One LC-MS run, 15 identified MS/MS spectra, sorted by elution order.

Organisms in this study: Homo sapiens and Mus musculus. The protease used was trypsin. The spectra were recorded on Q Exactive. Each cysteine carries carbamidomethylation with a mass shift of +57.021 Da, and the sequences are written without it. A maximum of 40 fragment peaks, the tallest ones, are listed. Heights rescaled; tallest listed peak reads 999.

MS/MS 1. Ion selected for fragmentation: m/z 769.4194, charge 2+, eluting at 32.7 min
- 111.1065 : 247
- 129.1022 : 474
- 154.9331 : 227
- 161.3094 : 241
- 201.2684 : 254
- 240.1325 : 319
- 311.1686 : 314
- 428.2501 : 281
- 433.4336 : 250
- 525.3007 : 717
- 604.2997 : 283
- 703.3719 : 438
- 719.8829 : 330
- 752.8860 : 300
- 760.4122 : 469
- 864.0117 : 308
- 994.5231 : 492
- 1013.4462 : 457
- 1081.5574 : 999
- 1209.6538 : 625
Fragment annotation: y(6) (604.2997), y(7) +V (703.3719), y(9) +YK (994.5231), y(10) +S (1081.5574), y(13)^2 +TQK (719.8829), b(11) (1209.6538), b(3)-H2O (311.1686), prec-H2O^2 (760.4122)
Candidate: VTQKSYKVSTSGPR, probability 0.90
PTMs: none | Protein match: Keratin, type II cytoskeletal 8 (KRT8, P05787) | Location: 5-18

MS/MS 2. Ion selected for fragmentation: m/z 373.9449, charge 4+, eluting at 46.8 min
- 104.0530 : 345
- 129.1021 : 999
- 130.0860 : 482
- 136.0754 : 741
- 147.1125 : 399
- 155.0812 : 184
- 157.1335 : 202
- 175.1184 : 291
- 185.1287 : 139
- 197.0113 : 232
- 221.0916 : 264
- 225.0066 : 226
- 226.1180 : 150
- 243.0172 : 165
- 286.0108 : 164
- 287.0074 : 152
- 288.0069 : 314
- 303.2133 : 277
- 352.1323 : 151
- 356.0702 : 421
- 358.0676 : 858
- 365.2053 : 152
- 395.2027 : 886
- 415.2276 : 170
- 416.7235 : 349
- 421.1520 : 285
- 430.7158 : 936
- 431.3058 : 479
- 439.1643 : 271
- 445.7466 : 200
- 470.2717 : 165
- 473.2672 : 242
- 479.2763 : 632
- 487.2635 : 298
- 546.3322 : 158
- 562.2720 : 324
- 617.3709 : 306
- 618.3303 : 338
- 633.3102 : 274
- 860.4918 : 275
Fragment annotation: y(1) +K (147.1125), y(2) +R (303.2133), y(3) +K (431.3058), y(4) +D (546.3322), y(5) +A (617.3709), y(8) +GSV (860.4918), y(9)^2 +P (479.2763), b(2) +YG (221.0916), b(3) +M (352.1323), b(4) +S (439.1643), y(1)-H2O (129.1021), y(1)-NH3 (130.0860), y(9)-H2O^2 (470.2717), b(4)-H2O (421.1520), Imm-M (104.0530), Imm-Y (136.0754)
Candidate: YGMSPPGSVADKRK, probability 0.99
PTMs: none | Protein match: Large ribosomal subunit protein uL24m (MRPL24, Q96A35) | Location: 21-34

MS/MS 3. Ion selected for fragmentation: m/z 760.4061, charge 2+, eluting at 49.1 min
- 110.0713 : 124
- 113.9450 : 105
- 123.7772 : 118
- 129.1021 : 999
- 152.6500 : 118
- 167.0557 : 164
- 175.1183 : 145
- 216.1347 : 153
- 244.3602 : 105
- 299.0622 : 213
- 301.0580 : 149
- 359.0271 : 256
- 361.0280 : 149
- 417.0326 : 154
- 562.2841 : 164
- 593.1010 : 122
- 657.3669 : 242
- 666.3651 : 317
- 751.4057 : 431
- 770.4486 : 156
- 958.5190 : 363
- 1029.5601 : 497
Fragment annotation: y(1) +R (175.1183), y(6) (657.3669), y(7) +L (770.4486), y(9) +ST (958.5190), y(10) +A (1029.5601), y(13)^2 +SSK (666.3651), b(6) (562.2841), prec-H2O^2 (751.4057), int(SK) (216.1347)
Candidate: TSSSKASTLQLGSPR, probability 0.90
PTMs: none | Protein match: FAST kinase domain-containing protein 5, mitochondrial (FASTKD5, Q7L8L6) | Location: 83-97

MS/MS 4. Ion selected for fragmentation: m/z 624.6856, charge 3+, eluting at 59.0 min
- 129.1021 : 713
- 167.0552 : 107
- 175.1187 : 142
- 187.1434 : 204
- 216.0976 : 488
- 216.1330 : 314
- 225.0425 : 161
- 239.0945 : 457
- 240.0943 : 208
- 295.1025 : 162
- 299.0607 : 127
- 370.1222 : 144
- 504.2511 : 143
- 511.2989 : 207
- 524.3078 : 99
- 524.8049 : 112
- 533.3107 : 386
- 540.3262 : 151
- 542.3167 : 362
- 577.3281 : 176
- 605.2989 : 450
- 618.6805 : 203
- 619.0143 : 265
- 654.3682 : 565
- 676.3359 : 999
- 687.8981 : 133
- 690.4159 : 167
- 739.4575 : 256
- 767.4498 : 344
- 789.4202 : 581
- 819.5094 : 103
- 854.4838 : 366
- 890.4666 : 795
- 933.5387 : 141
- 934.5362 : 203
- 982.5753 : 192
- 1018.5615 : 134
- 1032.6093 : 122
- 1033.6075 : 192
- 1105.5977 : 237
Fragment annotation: y(1) +R (175.1187), y(4) +SQN (504.2511), y(5) +T (605.2989), y(6) +A (676.3359), y(7) +I (789.4202), y(8) +T (890.4666), y(9) +K (1018.5615), y(10) +S (1105.5977), b(5) (540.3262), b(6) +N (654.3682), b(7) +I (767.4498), b(8) +S (854.4838), b(9) +K (982.5753), b(10)^2 +T (542.3167), b(10)-H2O^2 (533.3107), a(7) (739.4575), prec-H2O^3 (618.6805), prec-NH3^3 (619.0143), int(SQ) (216.0976), int(SK) (216.1330)
Candidate: IRAAQNISKTIATSQNR, probability 0.99
PTMs: none | Protein match: Prohibitin-2 (PHB2, Q99623) | Location: 254-270

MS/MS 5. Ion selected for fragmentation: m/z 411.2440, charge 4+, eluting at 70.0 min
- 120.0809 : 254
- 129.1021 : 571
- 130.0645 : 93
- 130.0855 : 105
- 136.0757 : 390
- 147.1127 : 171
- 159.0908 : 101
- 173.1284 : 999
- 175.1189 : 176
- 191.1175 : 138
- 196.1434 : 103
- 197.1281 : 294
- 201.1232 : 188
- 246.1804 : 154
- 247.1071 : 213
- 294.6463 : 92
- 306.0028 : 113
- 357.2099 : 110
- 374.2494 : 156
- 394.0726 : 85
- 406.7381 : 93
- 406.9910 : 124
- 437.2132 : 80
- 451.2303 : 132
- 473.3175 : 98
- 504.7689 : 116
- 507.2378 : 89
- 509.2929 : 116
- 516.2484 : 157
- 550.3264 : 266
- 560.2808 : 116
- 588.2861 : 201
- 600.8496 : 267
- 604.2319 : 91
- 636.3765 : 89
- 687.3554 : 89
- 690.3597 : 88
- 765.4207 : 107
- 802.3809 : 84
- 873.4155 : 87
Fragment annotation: y(1) +K (147.1127), y(2) +V (246.1804), y(9)^2 (550.3264), y(10)^2 +T (600.8496), y(1)-H2O (129.1021), y(1)-NH3 (130.0855), y(3)-H2O (357.2099), b(9)-H2O^2 (504.7689), prec-H2O^4 (406.7381), prec-NH3^4 (406.9910)
Candidate: QLSLTPRTEKIEVK, probability 0.90
PTMs: none

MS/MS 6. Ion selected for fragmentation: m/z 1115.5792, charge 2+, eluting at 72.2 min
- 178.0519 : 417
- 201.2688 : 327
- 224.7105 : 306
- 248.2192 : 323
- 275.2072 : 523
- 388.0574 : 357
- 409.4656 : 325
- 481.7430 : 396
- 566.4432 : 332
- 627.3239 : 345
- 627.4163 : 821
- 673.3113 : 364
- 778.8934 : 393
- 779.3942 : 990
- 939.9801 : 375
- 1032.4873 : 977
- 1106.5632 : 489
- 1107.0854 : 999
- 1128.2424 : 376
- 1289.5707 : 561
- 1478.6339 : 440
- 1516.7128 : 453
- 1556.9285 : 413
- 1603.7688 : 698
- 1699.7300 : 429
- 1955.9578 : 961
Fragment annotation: y(2) +KK (275.2072), y(6) (627.4163), b(9) (1032.4873), b(11) +QE (1289.5707), b(13) +QV (1516.7128), b(14) +S (1603.7688), b(18) (1955.9578), prec-H2O^2 (1106.5632), prec-NH3^2 (1107.0854)
Candidate: TRELQSMADQEQVSPAAIKK, probability 0.90
PTMs: none | Protein match: Pyrroline-5-carboxylate reductase 1, mitochondrial (PYCR1, P32322) | Location: 265-284

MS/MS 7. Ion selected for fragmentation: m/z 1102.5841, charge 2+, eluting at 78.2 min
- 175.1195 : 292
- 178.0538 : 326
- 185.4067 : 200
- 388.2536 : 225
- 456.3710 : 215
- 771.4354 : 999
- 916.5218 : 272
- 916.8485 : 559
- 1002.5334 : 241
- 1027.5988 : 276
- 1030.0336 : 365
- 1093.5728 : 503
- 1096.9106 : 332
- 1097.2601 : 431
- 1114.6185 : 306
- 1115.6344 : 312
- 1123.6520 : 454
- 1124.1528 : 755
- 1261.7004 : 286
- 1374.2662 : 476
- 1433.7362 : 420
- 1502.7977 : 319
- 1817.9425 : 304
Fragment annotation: y(3) +LQK (388.2536), y(7) (771.4354), y(9) +KQ (1027.5988), y(10) +S (1114.6185), y(13) +MKE (1502.7977), y(16) +SEV (1817.9425), y(18)^2 +SV (1002.5334), b(13) (1433.7362), prec-H2O^2 (1093.5728)
Candidate: ISSVSEVMKESKQPASQLQK, probability 0.90
PTMs: none | Protein match: MICOS complex subunit MIC60 (IMMT, Q16891) | Location: 111-130

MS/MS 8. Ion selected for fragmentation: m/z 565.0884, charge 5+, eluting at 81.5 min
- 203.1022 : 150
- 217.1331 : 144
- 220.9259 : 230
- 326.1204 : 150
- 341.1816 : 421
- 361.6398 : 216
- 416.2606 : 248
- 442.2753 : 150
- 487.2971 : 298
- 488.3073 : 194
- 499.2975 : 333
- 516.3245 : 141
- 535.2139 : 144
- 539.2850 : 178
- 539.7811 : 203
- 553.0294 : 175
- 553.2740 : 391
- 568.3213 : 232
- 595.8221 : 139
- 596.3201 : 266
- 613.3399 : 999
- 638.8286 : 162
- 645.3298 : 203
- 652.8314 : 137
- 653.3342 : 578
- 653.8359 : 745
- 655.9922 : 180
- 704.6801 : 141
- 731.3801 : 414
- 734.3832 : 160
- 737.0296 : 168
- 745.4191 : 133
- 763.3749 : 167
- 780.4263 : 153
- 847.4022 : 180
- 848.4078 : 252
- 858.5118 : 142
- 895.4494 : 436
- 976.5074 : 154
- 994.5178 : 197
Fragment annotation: y(6) (780.4263), y(7) +D (895.4494), y(8) +V (994.5178), y(11)^2 +GPQ (638.8286), y(18)^3 (704.6801), y(19)^3 +P (737.0296), b(4) (442.2753), b(5) +G (499.2975), b(6) +N (613.3399), y(8)-H2O (976.5074), y(9)-NH3^2 (553.2740)
Candidate: SRVVGNPFDSKTEQGPQVDETQFKK, probability 0.90
PTMs: none | Protein match: Aldehyde dehydrogenase, mitochondrial (ALDH2, P05091) | Location: 345-369

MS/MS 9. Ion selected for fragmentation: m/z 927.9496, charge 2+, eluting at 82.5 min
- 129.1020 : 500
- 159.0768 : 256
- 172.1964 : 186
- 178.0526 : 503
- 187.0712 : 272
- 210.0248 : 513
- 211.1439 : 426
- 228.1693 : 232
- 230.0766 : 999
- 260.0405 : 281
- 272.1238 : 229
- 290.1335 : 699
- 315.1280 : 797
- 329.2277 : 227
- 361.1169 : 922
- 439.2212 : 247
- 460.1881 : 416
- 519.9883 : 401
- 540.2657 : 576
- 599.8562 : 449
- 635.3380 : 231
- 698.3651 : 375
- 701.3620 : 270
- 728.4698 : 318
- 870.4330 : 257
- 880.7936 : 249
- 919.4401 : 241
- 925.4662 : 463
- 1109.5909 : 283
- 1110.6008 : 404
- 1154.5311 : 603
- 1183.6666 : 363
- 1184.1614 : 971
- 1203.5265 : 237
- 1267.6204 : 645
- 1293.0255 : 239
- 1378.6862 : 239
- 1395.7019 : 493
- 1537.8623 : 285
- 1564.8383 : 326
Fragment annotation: y(3) +YEK (439.2212), y(4) +T (540.2657), y(8) (925.4662), y(10) +ND (1154.5311), y(11) +L (1267.6204), y(12) +K (1395.7019), y(12)^2 (698.3651), y(15)^2 +NMV (870.4330), b(2) +DN (230.0766), b(3) +M (361.1169), b(4) +V (460.1881), b(6) +KL (701.3620), y(1)-H2O (129.1020), y(5)-H2O (635.3380), y(12)-NH3 (1378.6862), prec-NH3^2 (919.4401), int(VK) (228.1693)
Candidate: DNMVKLNDGSQITYEK, probability 0.99
PTMs: none | Protein match: Apoptosis-inducing factor 1, mitochondrial (AIFM1, O95831) | Location: 240-255

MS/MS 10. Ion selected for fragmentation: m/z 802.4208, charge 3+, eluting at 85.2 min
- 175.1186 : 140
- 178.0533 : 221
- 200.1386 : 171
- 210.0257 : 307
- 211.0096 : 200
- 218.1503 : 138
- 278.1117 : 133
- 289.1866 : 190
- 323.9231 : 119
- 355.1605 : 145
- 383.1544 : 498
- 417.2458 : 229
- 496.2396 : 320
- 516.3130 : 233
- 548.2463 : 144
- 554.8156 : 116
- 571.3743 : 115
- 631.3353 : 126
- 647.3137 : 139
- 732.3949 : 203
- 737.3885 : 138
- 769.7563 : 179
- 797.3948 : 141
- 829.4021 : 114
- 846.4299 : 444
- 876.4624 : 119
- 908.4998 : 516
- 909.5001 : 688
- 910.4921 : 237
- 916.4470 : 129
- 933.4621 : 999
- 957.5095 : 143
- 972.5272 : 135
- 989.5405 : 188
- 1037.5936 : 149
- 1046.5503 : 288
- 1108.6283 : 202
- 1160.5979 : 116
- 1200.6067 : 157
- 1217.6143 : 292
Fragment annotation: y(2) +AK (218.1503), y(3) +A (289.1866), y(4) +Q (417.2458), y(5) +V (516.3130), y(6) +D (631.3353), y(7) +T (732.3949), y(8) +N (846.4299), y(9) +S (933.4621), y(10) +L (1046.5503), y(11) +N (1160.5979), y(12) +G (1217.6143), b(5) (548.2463), b(6) +V (647.3137), b(8) +KT (876.4624), b(9) +I (989.5405), y(2)-H2O (200.1386), y(8)-NH3 (829.4021), y(9)-NH3 (916.4470), int(YN) (278.1117)
Candidate: AAYNQVKTIAQGNLSNTDVQAAK, probability 0.99
PTMs: none | Protein match: Cytochrome b-c1 complex subunit 2, mitochondrial (UQCRC2, P22695) | Location: 353-375

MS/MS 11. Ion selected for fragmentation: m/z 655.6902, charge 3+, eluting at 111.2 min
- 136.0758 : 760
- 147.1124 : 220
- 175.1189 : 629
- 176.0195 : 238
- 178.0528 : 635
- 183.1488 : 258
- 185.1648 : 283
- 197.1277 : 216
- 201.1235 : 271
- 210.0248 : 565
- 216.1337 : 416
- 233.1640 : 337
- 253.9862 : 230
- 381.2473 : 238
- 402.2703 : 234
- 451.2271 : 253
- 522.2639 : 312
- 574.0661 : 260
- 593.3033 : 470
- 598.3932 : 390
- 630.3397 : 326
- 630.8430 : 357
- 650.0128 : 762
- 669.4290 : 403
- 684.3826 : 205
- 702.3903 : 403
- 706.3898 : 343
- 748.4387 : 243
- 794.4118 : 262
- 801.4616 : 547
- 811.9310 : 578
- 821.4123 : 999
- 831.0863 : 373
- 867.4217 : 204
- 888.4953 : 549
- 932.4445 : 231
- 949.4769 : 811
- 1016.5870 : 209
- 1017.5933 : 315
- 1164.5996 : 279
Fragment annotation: y(1) +R (175.1189), y(3) +FE (451.2271), y(4) +A (522.2639), y(5) +A (593.3033), y(6) +L (706.3898), y(7) +D (821.4123), y(8) +Q (949.4769), y(10) +SK (1164.5996), b(6) (702.3903), b(7) +V (801.4616), b(8) +S (888.4953), b(9) +K (1016.5870), b(11)^2 +QD (630.3397), y(8)-NH3 (932.4445), b(6)-H2O (684.3826), prec-NH3^3 (650.0128), int(TV) (201.1235), int(SK) (216.1337), b(11)^2 M+1 (630.8430)
Candidate: RLPFSTVSKQDLAAFER, probability 0.99
PTMs: none | Protein match: D-2-hydroxyglutarate dehydrogenase, mitochondrial (D2HGDH, Q8N465) | Location: 56-72

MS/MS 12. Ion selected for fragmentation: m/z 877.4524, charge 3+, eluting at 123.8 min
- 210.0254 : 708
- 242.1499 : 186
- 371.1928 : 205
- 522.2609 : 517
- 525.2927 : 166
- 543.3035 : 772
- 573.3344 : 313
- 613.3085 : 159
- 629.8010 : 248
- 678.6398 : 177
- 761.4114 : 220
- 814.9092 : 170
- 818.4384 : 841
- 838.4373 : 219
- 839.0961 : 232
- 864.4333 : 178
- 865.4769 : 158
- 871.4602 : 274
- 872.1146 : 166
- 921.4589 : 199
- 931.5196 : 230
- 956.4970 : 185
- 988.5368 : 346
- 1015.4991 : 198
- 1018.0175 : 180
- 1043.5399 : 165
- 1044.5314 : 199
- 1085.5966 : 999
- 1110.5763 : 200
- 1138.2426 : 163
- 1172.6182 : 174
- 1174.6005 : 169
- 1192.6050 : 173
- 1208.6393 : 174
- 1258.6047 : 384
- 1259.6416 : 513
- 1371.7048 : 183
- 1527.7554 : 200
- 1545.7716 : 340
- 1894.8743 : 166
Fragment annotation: y(5) (573.3344), y(7) +ST (761.4114), y(8) +G (818.4384), y(9) +L (931.5196), y(10) +G (988.5368), y(11) +P (1085.5966), y(11)^2 (543.3035), y(12) +S (1172.6182), y(13) +S (1259.6416), b(9) (865.4769), b(12) +YDD (1258.6047), b(12)^2 (629.8010), b(13) +I (1371.7048), b(15) +SS (1545.7716), b(15)-H2O (1527.7554), prec-H2O^3 (871.4602)
Candidate: SGAPPVRSIYDDISSPGLGSTPLTSR, probability 0.90
PTMs: none

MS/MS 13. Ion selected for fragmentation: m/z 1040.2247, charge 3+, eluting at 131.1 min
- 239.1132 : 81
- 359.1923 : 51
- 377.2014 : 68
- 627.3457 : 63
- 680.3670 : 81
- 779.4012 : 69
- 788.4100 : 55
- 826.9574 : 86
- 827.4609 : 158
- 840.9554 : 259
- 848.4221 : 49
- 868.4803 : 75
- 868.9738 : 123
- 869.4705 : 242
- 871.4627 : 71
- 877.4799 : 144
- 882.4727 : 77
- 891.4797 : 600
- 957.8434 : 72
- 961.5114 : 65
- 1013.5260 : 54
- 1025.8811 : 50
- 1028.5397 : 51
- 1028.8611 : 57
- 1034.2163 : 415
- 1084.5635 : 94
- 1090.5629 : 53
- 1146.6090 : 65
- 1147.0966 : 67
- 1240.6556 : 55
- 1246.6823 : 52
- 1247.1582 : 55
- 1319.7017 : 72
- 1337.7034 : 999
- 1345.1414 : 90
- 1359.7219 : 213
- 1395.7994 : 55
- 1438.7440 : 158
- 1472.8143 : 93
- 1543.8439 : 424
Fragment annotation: y(3) +ETK (377.2014), y(5) +HI (627.3457), y(7) +LS (827.4609), y(9) +AD (1013.5260), y(10) +A (1084.5635), y(12) +GV (1240.6556), y(13) +P (1337.7034), y(14) +T (1438.7440), y(15)^2 +H (788.4100), b(12) (1359.7219), b(12)^2 (680.3670), b(13) +I (1472.8143), b(14) +A (1543.8439), b(15)^2 +H (840.9554), b(16)^2 +T (891.4797), b(22)^2 (1146.6090), y(3)-H2O (359.1923), y(13)-H2O (1319.7017), y(15)-H2O^2 (779.4012), y(17)-H2O^2 (871.4627), b(16)-H2O^2 (882.4727), prec-H2O^3 (1034.2163), int(HT) (239.1132)
Candidate: NSPLVSRLTLYDIAHTPGVAADLSHIETK, probability 0.90
PTMs: none | Protein match: Malate dehydrogenase, mitochondrial (MDH2, P40926) | Location: 46-74

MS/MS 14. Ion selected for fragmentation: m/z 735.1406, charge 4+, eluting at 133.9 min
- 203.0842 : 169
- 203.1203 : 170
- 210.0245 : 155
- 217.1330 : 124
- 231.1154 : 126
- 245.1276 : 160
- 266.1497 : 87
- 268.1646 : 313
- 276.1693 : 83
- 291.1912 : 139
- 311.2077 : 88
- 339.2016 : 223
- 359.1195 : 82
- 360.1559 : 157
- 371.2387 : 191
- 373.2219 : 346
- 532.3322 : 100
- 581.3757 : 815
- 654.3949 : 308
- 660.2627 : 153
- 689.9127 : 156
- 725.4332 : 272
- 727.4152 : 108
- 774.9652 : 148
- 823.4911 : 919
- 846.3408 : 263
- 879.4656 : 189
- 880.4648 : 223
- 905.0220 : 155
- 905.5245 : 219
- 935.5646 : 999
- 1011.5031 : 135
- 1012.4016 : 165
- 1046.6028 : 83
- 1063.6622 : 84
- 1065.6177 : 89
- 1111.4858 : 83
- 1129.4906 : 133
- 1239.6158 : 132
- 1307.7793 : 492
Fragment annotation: y(3) +PVR (371.2387), y(5) +PL (581.3757), y(5)^2 (291.1912), y(9) (935.5646), y(10) +K (1063.6622), y(10)^2 (532.3322), y(12) +PF (1307.7793), y(12)^2 (654.3949), y(13)^2 +A (689.9127), y(14)^2 +A (725.4332), y(15)^2 +V (774.9652), y(16)^2 +P (823.4911), y(17)^2 +Y (905.0220), y(20)^2 +PSV (1046.6028), y(24)^3 (879.4656), b(2) +MA (203.0842), b(6) (660.2627), b(7) +W (846.3408), b(10) +PSV (1129.4906), b(10)-H2O (1111.4858), int(PF-CO) (217.1330), int(PF) (245.1276), int(PVA) (268.1646), int(FK) (276.1693), int(PVAA) (339.2016), int(DQD) (359.1195), int(PFK) (373.2219), y(17)^2 M+1 (905.5245)
Candidate: MAVDQDWPSVYPVAAPFKPSAVPLPVR, probability 0.99
PTMs: none | Protein match: Small ribosomal subunit protein mS35 (MRPS35, P82673) | Location: 60-86

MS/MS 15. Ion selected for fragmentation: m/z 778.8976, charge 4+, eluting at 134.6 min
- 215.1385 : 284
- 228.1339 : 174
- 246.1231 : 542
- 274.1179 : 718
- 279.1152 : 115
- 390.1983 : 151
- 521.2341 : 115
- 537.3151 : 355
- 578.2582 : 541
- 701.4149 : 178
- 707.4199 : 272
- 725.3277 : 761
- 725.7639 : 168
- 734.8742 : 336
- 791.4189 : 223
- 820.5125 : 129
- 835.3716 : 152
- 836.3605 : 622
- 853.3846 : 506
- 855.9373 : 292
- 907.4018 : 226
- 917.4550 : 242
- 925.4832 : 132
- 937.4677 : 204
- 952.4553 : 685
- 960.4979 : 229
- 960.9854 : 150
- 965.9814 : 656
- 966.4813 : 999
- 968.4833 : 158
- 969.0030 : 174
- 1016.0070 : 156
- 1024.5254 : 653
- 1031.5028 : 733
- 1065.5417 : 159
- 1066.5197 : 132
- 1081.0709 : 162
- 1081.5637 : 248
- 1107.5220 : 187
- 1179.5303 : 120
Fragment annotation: y(3) +NEK (390.1983), y(4) +M (521.2341), y(5) +G (578.2582), y(6) +F (725.3277), y(7) +Q (853.3846), y(8) +V (952.4553), y(9) +I (1065.5417), b(2) +IT (215.1385), b(18)^2 (960.4979), b(19)^2 +Q (1024.5254), b(20)^2 +I (1081.0709), y(7)-H2O (835.3716), y(7)-NH3 (836.3605), b(19)-NH3^2 (1016.0070), b(20)^2 M+1 (1081.5637)
Candidate: ITTGAQDDLRKVTQSAYAQIVQFGMNEK, probability 0.90
PTMs: none